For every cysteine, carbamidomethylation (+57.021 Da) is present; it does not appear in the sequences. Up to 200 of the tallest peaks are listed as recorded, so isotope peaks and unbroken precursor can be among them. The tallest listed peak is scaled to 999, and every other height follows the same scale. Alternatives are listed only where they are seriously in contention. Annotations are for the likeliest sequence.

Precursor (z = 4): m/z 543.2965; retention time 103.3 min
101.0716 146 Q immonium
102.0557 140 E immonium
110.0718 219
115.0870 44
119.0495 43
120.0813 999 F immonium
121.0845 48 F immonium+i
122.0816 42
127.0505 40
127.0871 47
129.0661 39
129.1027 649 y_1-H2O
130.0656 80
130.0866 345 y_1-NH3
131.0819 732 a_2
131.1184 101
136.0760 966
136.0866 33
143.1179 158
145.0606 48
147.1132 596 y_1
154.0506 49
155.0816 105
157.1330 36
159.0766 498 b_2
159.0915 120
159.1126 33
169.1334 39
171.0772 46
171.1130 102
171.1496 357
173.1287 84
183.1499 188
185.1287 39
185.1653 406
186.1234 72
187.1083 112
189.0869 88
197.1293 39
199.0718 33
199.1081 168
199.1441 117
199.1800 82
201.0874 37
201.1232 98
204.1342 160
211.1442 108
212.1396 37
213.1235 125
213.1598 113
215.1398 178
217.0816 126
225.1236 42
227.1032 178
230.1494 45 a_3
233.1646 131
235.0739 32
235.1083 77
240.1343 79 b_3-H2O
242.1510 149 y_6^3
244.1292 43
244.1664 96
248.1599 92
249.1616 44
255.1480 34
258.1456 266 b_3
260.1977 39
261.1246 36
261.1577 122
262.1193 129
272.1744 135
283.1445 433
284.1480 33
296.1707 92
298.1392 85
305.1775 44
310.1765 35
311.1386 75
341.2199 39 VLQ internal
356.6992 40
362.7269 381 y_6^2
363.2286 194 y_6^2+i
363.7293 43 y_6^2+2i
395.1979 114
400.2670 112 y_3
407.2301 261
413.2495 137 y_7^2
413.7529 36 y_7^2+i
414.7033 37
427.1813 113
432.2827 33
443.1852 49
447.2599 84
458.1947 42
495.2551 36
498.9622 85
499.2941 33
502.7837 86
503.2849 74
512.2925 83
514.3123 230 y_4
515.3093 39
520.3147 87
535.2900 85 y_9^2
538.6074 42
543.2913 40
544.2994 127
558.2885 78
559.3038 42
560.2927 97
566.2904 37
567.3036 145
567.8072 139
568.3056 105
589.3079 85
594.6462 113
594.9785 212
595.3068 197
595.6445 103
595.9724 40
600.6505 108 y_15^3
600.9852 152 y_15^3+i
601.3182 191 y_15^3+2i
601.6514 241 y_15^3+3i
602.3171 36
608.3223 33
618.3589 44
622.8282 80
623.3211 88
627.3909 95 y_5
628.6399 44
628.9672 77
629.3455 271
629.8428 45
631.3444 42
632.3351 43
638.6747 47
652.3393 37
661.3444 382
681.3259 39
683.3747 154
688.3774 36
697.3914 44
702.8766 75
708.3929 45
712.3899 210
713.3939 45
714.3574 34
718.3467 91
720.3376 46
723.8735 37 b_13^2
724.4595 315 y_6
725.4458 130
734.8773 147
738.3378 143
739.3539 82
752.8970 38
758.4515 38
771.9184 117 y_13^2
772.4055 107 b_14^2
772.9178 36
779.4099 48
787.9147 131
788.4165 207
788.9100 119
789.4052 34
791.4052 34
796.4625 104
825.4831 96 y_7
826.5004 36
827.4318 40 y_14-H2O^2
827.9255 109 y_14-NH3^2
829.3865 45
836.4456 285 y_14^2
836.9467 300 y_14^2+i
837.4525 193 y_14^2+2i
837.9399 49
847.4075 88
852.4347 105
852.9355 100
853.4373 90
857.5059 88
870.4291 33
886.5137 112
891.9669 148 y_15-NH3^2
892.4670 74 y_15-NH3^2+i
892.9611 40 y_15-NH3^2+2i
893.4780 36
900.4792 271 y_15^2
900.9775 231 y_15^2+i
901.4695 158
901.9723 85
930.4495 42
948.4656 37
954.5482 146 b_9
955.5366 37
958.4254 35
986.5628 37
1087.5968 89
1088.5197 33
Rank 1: SAVLQEARVFN(deam)ETPINPRK [0.99]
Modifications: deamidation on N11
Share of listed intensity explained: 38%
From protein: Coatomer subunit gamma-1 (COPG1, Q9Y678)
Location: 25-43
Neutral mass: 2169.157 Da
Stretches of unproven order: S1-A2, A7-V9, N11-E12, P17-R18

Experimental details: Origin (species): Homo sapiens. Sample details: method: Q Exactive, LC-MS/MS. Protein cleavage by trypsin. The fragments were produced by HCD.